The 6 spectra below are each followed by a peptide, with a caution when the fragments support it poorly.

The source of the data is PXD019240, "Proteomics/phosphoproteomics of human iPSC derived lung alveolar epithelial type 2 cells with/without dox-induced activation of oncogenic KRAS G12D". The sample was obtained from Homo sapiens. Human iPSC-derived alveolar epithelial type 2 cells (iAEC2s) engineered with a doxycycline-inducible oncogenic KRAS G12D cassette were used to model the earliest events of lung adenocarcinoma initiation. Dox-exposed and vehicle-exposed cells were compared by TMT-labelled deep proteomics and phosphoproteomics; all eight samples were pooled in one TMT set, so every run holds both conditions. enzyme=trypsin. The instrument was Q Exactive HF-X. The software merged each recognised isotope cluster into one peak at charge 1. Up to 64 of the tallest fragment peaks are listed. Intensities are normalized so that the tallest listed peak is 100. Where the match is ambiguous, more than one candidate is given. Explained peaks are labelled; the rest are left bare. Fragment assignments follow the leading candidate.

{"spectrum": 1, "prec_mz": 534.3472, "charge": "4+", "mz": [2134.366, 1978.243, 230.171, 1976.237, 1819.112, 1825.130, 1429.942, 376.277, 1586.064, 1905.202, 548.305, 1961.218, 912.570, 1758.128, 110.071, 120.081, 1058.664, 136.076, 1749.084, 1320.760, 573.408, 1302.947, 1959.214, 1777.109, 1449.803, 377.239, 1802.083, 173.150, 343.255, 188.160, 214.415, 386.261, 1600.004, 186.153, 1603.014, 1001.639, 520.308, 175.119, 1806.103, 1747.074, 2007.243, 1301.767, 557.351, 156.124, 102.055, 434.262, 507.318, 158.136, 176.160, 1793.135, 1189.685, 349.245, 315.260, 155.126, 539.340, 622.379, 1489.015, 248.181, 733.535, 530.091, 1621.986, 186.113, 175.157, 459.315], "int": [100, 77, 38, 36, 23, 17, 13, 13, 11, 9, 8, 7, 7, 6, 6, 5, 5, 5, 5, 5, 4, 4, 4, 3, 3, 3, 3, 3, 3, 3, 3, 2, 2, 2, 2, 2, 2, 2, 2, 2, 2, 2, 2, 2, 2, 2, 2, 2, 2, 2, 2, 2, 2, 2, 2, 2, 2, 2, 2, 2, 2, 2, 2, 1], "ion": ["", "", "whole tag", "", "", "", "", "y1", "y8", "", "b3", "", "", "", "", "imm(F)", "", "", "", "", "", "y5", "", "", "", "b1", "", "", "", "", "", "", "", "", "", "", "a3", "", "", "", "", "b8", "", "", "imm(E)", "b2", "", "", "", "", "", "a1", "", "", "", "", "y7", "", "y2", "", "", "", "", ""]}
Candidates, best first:
#1 (tmt)-FGNPGEK(tmt)LVK(tmt)K(tmt) at M+1 - 90%
Explained intensity: 19%

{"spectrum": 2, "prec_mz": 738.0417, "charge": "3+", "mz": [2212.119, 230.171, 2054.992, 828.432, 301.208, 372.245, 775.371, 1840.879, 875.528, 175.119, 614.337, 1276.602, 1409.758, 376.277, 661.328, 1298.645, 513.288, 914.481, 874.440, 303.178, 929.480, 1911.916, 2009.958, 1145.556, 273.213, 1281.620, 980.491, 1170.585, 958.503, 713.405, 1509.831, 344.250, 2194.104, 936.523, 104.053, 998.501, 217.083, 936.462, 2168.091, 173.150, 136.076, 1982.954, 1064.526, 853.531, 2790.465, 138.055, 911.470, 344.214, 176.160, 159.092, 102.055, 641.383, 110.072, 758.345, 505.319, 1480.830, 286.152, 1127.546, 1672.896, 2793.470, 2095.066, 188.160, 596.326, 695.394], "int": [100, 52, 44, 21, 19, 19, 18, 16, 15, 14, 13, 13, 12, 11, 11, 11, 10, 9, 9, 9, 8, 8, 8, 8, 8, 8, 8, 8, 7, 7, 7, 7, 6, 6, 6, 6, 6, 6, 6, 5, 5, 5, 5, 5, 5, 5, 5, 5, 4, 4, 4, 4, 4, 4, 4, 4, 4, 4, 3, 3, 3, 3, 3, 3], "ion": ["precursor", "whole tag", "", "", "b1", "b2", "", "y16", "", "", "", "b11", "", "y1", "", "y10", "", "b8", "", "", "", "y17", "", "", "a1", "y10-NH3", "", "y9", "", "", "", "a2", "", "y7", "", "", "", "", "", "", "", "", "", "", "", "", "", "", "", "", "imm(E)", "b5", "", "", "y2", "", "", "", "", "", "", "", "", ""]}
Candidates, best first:
#1 (tmt)-AAPTAASDQPDSAATTEK(tmt), carrying a sodium ion in place of a proton (+21.982 Da) at an undetermined site - 40%
#2 something unlisted - 60%

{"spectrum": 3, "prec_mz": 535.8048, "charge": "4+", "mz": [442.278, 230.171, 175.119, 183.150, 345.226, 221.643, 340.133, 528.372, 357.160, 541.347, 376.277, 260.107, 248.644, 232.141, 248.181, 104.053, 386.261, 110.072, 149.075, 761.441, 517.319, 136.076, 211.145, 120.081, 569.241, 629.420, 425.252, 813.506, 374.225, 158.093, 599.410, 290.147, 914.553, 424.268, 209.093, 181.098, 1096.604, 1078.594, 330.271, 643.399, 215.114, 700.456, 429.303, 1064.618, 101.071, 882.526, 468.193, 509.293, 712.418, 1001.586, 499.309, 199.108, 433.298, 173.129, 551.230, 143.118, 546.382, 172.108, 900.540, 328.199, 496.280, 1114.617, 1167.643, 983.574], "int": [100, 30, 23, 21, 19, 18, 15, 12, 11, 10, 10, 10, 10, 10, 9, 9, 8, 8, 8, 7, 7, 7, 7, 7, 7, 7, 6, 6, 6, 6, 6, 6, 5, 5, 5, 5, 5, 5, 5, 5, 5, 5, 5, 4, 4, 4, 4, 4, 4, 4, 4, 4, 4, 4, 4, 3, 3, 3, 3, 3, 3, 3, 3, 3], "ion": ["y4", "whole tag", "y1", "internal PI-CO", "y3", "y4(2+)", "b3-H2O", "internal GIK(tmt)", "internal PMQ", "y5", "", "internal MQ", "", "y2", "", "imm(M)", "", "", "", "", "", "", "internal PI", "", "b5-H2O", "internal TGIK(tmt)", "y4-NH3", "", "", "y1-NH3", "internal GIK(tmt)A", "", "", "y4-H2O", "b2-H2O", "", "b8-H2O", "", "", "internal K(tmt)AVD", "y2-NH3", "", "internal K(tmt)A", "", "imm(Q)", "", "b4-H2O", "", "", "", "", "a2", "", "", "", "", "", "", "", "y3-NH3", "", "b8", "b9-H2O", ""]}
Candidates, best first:
#1 EPMQTGIK(tmt)AVDSLVPIGR - 90%
Explained intensity: 68%

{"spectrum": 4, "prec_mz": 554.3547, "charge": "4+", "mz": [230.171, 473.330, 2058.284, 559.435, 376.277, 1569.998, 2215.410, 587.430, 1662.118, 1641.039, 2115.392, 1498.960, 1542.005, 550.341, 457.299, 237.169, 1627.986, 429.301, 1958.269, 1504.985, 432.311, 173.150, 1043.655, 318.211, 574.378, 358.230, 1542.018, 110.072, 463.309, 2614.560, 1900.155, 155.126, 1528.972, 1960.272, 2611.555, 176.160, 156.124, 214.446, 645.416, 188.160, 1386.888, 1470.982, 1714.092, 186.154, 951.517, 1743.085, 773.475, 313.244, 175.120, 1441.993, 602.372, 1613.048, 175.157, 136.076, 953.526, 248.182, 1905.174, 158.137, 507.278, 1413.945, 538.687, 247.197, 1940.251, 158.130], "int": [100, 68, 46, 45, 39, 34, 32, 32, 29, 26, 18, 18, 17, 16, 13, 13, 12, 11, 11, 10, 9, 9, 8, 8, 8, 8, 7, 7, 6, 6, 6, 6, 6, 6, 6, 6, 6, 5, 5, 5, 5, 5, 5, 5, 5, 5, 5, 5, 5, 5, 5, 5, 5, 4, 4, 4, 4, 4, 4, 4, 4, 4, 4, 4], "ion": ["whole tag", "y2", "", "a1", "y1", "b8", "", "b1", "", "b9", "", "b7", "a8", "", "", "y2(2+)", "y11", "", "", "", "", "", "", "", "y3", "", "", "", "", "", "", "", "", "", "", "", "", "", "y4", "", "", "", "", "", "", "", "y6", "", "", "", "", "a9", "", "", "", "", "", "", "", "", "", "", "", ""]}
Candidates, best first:
#1 (tmt)-K(tmt)PK(succ)K(tmt)ATGAATPK(tmt) - 85%
#2 something unlisted - 15%
Explained intensity: 51%

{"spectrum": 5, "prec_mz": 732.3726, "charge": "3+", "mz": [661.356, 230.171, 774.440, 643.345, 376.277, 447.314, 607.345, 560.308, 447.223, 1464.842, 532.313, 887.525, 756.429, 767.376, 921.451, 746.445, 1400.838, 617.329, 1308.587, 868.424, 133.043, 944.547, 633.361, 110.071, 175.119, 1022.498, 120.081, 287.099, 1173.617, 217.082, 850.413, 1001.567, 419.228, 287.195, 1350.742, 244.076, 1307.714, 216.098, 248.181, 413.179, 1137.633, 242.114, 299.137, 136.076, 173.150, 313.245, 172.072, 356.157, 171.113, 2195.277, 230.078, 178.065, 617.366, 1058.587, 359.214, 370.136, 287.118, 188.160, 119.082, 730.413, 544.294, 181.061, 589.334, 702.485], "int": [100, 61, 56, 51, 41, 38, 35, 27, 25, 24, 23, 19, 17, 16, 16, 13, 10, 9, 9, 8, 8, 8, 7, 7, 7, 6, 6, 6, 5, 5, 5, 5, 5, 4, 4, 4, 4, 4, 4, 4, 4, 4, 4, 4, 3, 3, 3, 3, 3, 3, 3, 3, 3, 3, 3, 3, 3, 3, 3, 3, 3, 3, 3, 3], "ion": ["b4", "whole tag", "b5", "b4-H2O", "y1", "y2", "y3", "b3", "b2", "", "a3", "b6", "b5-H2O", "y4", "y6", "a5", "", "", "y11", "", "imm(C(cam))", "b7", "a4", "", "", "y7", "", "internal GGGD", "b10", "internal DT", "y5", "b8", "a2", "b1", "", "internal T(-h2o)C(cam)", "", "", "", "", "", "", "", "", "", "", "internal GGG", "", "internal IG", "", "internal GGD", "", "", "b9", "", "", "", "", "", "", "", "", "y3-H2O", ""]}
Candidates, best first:
#1 (tmt)-GC(cam)ITIIGGGDTAT(-h2o)C(cam)C(cam)AK(tmt) - 45%
#2 (tmt)-GC(cam)ITIIGGGDT(-h2o)ATC(cam)C(cam)AK(tmt) - 35%
#3 something unlisted - 20%

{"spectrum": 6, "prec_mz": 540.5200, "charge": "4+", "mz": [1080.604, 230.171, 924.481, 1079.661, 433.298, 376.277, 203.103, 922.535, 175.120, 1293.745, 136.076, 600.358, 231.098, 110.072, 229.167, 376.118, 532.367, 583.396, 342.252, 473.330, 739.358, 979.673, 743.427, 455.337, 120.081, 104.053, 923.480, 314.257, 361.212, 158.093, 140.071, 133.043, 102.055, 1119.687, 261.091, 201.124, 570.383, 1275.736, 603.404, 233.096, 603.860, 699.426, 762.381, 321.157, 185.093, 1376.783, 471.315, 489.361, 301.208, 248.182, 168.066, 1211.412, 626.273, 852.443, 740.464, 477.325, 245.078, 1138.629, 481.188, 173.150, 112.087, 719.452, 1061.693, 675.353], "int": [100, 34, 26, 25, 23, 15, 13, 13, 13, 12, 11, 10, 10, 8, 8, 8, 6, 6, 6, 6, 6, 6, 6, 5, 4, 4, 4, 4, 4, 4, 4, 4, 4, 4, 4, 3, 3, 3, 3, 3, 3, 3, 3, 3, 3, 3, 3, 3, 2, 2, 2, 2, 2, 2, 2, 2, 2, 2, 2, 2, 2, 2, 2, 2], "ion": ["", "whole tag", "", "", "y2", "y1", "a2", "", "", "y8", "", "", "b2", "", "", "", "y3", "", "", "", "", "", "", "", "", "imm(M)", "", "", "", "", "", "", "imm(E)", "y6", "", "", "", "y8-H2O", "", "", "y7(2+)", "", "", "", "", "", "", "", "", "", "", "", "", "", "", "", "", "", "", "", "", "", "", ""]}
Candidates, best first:
#1 TEM(ox)EDLMSSK(tmt)DDVGK(tmt) - 50%
#2 TEMEDLM(ox)SSK(tmt)DDVGK(tmt) - 50%